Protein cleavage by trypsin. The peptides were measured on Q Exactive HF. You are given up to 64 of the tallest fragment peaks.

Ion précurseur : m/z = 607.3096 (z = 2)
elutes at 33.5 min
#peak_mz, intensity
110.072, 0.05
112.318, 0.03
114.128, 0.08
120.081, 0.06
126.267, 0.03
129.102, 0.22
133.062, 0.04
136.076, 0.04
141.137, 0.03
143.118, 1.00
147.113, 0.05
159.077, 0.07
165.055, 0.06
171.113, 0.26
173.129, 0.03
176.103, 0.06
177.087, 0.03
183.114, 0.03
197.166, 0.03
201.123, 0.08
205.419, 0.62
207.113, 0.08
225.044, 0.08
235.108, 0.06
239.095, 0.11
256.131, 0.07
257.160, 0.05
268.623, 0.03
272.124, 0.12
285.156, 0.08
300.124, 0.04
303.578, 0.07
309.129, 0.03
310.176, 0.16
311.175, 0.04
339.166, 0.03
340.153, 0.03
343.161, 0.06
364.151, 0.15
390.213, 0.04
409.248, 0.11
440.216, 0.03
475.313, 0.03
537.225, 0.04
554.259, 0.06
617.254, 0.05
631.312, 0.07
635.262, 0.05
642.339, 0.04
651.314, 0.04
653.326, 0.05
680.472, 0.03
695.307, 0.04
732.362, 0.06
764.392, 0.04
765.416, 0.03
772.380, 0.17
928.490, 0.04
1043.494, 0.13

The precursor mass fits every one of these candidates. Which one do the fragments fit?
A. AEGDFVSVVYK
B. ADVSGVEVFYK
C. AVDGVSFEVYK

The answer is C. How many b and y ions does each candidate match? 3 for A, 3 for B and 8 for C.

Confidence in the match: 99%
Explained peaks: y(1) +K (147.113) | y(2) +Y (310.176) | y(3) +V (409.248) | y(6) +SFE (772.380) | y(8) +GV (928.490) | y(9) +D (1043.494) | b(2) +AV (171.113) | b(4) +DG (343.161) | y(1)-H2O (129.102) | a(2) (143.118) | VDG internal (272.124) | SFE internal (364.151) | F immonium (120.081) | Y immonium (136.076)